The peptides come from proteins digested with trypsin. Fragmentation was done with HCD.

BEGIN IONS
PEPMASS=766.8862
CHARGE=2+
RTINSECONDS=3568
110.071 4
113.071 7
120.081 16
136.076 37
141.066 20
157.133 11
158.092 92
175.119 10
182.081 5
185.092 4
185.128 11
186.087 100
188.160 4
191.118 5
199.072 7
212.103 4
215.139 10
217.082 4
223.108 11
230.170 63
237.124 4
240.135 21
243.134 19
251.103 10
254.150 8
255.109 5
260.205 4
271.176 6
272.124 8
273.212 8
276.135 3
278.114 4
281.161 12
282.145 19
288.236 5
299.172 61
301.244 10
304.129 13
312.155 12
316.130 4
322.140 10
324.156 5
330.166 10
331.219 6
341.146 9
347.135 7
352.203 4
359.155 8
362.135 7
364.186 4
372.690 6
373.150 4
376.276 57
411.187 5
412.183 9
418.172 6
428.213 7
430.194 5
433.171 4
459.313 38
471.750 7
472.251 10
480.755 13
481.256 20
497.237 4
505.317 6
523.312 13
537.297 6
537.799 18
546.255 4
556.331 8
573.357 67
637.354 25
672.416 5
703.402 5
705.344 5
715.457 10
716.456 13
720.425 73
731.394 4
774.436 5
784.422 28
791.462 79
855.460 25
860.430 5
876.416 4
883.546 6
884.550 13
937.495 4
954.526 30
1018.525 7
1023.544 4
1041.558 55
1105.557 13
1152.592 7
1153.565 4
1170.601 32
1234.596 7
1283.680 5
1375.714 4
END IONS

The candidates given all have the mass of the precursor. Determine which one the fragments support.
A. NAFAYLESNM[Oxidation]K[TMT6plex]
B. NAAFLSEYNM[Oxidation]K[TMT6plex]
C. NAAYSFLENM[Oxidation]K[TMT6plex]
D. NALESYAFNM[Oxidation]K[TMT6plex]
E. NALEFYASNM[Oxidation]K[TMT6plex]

Selected: D, NALESYAFNM[Oxidation]K[TMT6plex]. Match counts for b and y ions: 4 for A, 4 for B, 4 for C, 11 for D and 8 for E.

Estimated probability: 0.99
Assignments: y1 +K[TMT6plex] at 376.276, y2 +M[Oxidation] at 523.312, y3 +N at 637.354, y4 +F at 784.422, y5 +A at 855.460, y6 +Y at 1018.525, y7 +S at 1105.557, y8 +E at 1234.596, b2 +NA at 186.087, b3 +L at 299.172, b4 +E at 428.213, y2-CH4SO at 459.313, y3-CH4SO at 573.357, y4-CH4SO at 720.425, y5-CH4SO at 791.462, y6-CH4SO at 954.526, y7-CH4SO at 1041.558, y8-CH4SO at 1170.601, y9-CH4SO at 1283.680, b3-H2O at 281.161, b3-NH3 at 282.145, b4-NH3 at 411.187, b5-H2O at 497.237, a2 at 158.092, a3 at 271.176, SYA-H2O internal at 304.129, LES-H2O internal at 312.155, SYA internal at 322.140, LES internal at 330.166, imm. F at 120.081, imm. Y at 136.076, intact tag at 230.170